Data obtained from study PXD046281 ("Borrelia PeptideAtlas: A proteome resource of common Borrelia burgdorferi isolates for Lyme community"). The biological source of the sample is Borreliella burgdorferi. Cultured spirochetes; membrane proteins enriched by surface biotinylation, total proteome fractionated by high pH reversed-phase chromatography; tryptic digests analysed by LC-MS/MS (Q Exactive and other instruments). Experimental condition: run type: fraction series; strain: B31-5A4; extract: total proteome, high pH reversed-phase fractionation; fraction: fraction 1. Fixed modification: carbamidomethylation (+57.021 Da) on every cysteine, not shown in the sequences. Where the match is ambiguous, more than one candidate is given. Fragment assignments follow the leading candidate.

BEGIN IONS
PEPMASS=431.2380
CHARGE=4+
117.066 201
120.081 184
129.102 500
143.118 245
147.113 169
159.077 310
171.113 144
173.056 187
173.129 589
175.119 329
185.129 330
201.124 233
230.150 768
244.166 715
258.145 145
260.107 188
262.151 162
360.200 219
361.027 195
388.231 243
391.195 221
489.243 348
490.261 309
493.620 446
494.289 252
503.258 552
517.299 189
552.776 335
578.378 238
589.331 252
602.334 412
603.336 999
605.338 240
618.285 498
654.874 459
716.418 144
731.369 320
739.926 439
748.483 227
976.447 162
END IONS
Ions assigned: 175.119 is y1+ +R | 360.200 is y3+ +GQ | 489.243 is y4+ +E | 618.285 is y5+ +E | 731.369 is y6+ +L | 605.338 is y10++ | 654.874 is y11++ +V | 739.926 is y13++ +GL | 493.620 is y13+++ | 517.299 is y14+++ +A | 388.231 is y14++++ | 173.056 is b2+ +GN[Deamidated]
Top hit: GN[Deamidated]AGLVRPPKLEEGQR 99%
Elemental formula: C73H124N24O24
Error: +0.5 ppm
Explained intensity: 30%